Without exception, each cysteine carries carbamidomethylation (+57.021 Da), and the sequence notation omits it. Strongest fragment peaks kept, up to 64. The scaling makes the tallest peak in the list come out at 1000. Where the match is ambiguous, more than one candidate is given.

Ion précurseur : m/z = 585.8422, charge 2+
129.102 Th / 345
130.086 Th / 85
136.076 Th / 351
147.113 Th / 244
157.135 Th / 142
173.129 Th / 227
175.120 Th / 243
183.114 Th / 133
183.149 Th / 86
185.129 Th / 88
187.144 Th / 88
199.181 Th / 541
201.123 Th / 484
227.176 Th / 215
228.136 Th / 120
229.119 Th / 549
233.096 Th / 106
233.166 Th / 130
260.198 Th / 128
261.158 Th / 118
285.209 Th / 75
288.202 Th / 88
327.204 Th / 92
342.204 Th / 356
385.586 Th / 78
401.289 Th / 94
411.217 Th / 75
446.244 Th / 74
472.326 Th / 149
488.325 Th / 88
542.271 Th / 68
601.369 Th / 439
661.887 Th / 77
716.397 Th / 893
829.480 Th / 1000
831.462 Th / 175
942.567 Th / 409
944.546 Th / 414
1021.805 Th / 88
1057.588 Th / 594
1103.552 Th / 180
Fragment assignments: y1 = 175.120; y2 = 288.202; y3 = 401.289; y4 = 472.326; y5 = 601.369; y6 = 716.397; y7 = 829.480; y8 = 942.567; y9 = 1057.588; b2 = 229.119; b3 = 342.204; a2 = 201.123; int AL-CO = 157.135; int AL = 185.129; int IL-CO = 199.181; int IL = 227.176
Top candidate: IDILDEALLR
Assignment confidence: 70%
Close rivals: IDLIDEALLR [30%]
The sequence fits with Ile and with Leu.

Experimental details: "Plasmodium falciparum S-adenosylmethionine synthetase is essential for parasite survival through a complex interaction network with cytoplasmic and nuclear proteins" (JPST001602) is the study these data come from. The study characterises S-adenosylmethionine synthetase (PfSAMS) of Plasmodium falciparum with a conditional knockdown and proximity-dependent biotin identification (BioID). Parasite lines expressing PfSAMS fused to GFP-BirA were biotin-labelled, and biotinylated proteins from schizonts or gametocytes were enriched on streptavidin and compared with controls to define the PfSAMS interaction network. Conditions of this sample: organism: Plasmodium falciparum; strain: NF54; extract: streptavidin pull-down of biotinylated proteins; method: nanoLC-MS/MS Orbitrap Exploris 480 DDA positive mode. Protease for the digest: trypsin. The fragments were produced by HCD.